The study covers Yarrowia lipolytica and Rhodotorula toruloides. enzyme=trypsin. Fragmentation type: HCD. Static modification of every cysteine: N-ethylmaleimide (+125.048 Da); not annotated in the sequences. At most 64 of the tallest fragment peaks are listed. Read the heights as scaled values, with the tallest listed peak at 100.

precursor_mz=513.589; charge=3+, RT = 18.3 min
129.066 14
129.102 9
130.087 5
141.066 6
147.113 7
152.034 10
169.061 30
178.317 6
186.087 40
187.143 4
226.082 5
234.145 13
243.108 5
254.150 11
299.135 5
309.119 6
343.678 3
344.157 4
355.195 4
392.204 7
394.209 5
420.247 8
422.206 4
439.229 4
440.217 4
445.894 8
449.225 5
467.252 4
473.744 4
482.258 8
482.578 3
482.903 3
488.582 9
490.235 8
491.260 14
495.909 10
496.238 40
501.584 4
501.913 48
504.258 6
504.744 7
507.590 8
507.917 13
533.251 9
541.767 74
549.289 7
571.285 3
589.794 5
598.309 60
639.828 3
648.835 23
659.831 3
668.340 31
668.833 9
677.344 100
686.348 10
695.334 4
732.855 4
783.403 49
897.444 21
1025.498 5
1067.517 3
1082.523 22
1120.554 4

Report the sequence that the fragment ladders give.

At charge 3+, a precursor m/z of 513.589 gives a neutral mass of 1537.745 Da.

y ladder, read from the C-terminal end, beginning with water plus a proton (19.018):
y1 147.113: +128.095 = K
y2 234.145: +87.032 = S
y4 420.247: +186.102 = maybe S + V; order not shown
y5 549.289: +129.042 = E
y6 686.348: +137.059 = H
y7 783.403: +97.055 = P
y8 897.444: +114.041 = N
y9 1025.498: +128.054 = Q
y10 1082.523: +57.025 = G
From the last y ion to the whole peptide (MH+): 456.23 = an unread stretch

With a proton (1.007) as the starting point, the b ladder from the N-terminus reads:
b2 186.087: +185.080 = maybe A + N, or G + Q; order not shown
b3 243.108: +57.021 = G
b4 344.157: +101.049 = T

From b 344.157, y 1082.523 and the neutral mass: 113.08 = L/I

Reading, N- to C-terminus: [185.080 Da]GTLGQNPHE[186.102 Da]SK (unresolved stretches are given as masses). L is written for L/I.

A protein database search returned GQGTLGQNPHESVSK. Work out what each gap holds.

- GQ: calculated 185.080, observed 185.080
- SV: calculated 186.100, observed 186.102
Its calculated mass is 1537.748 Da, and the precursor gives 1537.745.

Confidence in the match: very strong
What each peak is:
mz,ion
677.344,y13(2+)
541.767,y10(2+)
598.309,y11(2+)
783.403,y7
186.087,b2
668.340,y6-H2O
169.061,b2-NH3
648.835,y12(2+)
1082.523,y10
897.444,y8
234.145,y2
507.917,precursor-NH3(3+)
686.348,y6
668.833,y13-NH3(2+)
533.251,y10-NH3(2+)
129.102,y1-H2O
507.590,precursor-H2O(3+)
420.247,y4
549.289,y5
147.113,y1
392.204,y7(2+)
504.744,y9-NH3(2+)
504.258,y9-H2O(2+)
226.082,b3-NH3
243.108,b3
1025.498,y9
589.794,y11-NH3(2+)
130.087,y1-NH3
449.225,y8(2+)
732.855,y14-NH3(2+)
440.217,b5-NH3
344.157,b4
439.229,b5-H2O
639.828,y12-H2O(2+)
343.678,y6(2+)